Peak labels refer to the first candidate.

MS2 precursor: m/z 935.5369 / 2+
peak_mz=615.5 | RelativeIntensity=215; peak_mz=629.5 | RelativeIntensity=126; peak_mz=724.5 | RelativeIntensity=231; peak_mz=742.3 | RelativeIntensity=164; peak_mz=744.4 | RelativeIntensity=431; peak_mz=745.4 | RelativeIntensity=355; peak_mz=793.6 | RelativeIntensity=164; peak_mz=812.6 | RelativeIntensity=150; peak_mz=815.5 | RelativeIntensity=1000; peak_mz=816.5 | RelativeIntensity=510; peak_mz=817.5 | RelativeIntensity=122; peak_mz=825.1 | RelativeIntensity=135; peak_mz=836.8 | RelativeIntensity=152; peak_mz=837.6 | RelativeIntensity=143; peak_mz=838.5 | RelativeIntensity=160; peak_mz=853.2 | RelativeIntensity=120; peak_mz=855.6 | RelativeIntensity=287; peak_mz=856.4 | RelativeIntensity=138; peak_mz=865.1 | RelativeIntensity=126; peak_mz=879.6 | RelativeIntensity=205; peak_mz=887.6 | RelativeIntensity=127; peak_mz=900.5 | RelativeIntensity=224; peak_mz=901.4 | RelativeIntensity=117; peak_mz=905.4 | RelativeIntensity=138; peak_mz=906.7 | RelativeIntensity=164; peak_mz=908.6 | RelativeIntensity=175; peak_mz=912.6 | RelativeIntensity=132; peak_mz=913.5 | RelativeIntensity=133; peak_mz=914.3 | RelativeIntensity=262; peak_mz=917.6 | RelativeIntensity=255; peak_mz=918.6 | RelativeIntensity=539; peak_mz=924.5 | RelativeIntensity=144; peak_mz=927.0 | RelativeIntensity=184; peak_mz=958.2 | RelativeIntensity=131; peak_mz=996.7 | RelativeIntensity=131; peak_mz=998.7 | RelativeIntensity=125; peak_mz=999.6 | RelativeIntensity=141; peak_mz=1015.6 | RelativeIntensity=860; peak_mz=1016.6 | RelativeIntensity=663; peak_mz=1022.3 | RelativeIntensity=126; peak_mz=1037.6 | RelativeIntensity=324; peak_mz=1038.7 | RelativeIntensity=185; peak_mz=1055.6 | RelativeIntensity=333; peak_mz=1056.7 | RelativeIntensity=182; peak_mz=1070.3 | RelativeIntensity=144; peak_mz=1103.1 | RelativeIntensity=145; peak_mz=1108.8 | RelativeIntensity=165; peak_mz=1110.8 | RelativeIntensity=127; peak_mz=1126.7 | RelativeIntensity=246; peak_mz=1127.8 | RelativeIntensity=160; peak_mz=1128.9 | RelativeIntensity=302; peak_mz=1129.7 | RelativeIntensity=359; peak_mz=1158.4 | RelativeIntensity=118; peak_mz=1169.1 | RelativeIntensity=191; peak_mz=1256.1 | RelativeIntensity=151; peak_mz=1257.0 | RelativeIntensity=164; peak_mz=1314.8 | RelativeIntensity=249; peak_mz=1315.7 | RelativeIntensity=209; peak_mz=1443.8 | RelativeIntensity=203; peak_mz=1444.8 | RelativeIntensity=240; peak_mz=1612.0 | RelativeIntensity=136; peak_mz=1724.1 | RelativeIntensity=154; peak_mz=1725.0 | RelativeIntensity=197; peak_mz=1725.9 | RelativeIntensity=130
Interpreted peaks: 615.5 is y5 | 724.5 is b6-H2O | 744.4 is y6 | 815.5 is y7 | 816.5 is y7 isotope | 855.6 is b7 | 856.4 is b7 isotope | 924.5 is b8-H2O | 1015.6 is y9 | 1016.6 is y9 isotope | 1037.6 is b9-H2O | 1038.7 is b9-H2O isotope | 1055.6 is b9 | 1056.7 is b9 isotope | 1108.8 is b10-H2O | 1126.7 is b10 | 1127.8 is b10 isotope | 1128.9 is y10 | 1314.8 is y11 | 1315.7 is y11 isotope | 1443.8 is y12 | 1724.1 is b15 | 1725.0 is b15 isotope
Assignment: LSLLEE(cam)LSLAENQLLK (prob. 0.65) / LSLLE(cam)ELSLAENQLLK (prob. 0.05)
Same sequence; the site is what is uncertain.

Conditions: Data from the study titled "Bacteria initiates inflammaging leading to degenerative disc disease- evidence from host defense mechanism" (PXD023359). Species: Homo sapiens. Sample conditions: clinical group: herniated disc. Proteolysis was carried out with trypsin. Spectra from LTQ Orbitrap Velos, fragmentation method CID. Fragments were measured at unit resolution, so match them within 0.5 m/z.